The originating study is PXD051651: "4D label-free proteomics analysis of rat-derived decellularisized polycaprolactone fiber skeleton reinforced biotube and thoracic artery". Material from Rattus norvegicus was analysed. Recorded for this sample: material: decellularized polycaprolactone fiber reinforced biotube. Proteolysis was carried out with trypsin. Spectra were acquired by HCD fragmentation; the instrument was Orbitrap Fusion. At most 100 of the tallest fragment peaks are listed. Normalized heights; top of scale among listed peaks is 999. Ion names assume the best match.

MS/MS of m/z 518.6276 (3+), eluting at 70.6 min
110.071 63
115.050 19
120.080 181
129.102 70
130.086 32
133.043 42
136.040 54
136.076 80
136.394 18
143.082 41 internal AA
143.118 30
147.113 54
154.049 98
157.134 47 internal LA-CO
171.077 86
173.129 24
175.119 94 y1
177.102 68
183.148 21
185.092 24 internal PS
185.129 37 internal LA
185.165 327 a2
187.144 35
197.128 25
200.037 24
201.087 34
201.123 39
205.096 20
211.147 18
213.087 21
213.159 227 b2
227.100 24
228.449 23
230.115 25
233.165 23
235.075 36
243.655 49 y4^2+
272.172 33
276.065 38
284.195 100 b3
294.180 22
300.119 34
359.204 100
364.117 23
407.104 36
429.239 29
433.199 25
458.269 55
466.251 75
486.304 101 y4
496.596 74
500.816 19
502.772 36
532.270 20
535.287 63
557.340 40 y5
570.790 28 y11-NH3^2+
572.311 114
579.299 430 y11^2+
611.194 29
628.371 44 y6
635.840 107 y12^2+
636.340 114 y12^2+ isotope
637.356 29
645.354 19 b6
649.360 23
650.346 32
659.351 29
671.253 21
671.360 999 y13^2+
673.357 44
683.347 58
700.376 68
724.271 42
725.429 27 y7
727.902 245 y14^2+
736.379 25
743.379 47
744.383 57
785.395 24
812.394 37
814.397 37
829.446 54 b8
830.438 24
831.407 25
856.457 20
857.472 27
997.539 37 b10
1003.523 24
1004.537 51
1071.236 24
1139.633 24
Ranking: {"VLALPEPSPAAPTLR with a sodium ion in place of a proton (+21.982 Da) (unlocalised)": 0.90}